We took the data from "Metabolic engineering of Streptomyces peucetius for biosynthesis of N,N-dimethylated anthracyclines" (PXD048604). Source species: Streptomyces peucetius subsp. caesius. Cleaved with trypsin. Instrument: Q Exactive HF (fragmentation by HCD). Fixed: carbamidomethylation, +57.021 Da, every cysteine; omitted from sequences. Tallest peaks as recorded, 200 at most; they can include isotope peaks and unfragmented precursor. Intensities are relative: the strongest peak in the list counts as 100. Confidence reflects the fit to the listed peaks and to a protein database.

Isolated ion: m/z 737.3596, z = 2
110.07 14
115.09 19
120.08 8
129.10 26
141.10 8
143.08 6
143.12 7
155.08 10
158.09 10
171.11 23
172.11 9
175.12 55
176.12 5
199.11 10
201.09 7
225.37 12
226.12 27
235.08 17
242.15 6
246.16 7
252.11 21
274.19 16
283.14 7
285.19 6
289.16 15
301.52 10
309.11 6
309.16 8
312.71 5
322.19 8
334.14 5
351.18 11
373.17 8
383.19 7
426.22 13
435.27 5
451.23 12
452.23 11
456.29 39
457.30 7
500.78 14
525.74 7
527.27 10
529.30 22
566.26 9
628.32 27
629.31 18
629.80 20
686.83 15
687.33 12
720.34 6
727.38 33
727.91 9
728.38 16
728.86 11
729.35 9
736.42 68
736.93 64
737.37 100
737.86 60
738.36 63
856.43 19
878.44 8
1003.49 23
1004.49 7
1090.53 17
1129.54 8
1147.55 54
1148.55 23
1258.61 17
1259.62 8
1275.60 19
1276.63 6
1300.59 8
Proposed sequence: TPQGSFEVTTHGGR (99%)
PTMs: none; Precursor mass error: +2.6 ppm; Explained intensity: 39%; Bond coverage: 12 of 13; Precursor neutral mass: 1472.705 Da; Order not fixed by the main ion series: none
Identified fragments: 110.07 H immonium, 120.08 F immonium, 158.09 y1-NH3, 171.11 a2, 175.12 y1, 176.12 y1 isotope, 199.11 b2, 226.12 PQ internal, 252.11 HGG internal, 283.14 PQG internal, 289.16 y3, 309.16 b3-H2O, 426.22 y4, 527.27 y5, 628.32 y6, 629.31 y12-H2O++, 629.80 y12-NH3++, 686.83 y13++, 687.33 y13++ isotope, 727.38 y7, 856.43 y8, 1003.49 y9, 1004.49 y9 isotope, 1090.53 y10, 1129.54 y11-H2O, 1147.55 y11, 1148.55 y11 isotope, 1275.60 y12